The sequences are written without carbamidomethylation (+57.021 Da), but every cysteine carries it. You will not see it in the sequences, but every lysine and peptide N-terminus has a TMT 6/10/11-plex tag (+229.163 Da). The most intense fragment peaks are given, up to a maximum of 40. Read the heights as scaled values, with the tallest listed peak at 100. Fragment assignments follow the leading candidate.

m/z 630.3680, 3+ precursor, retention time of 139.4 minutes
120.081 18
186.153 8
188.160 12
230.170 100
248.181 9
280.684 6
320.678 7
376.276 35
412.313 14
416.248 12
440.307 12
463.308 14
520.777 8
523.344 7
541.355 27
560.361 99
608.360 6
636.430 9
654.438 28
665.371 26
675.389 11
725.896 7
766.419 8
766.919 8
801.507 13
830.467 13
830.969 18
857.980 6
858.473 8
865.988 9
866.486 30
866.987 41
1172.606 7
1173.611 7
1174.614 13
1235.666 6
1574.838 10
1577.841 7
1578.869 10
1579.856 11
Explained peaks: 376.276 (y1), 463.308 (y2), 560.361 (y3), 280.684 (y3++), 675.389 (y4), 416.248 (y5++), 1235.666 (y8), 440.307 (b2), 541.355 (b3), 654.438 (b4), 801.507 (b5), 665.371 (b9++), 523.344 (b3-H2O), 636.430 (b4-H2O), 412.313 (a2), 120.081 (F immonium), 230.170 (tag ion)
Assignment: PITIFQERDPSK
Estimated probability: 0.99
PTMs: only the fixed ones | Calculated monoisotopic mass: 1888.0824 Da | Precursor mass error: -0.1 ppm | Explained intensity: 62% | Bonds covered: 9 of 11 | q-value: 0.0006 | Observed mass: 1888.082 Da | Peptide ends: one end was not made by the enzyme

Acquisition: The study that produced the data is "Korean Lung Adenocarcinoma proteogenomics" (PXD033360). The sample comes from Homo sapiens. Recorded for this sample: material: lung tissue; clinical group: never-smoker lung adenocarcinoma without EGFR or ALK alteration; extract: tryptic peptides, high-pH reversed-phase fraction, global proteome; fraction: 16. Proteins were subjected to digestion with trypsin. Setup: Q Exactive, HCD.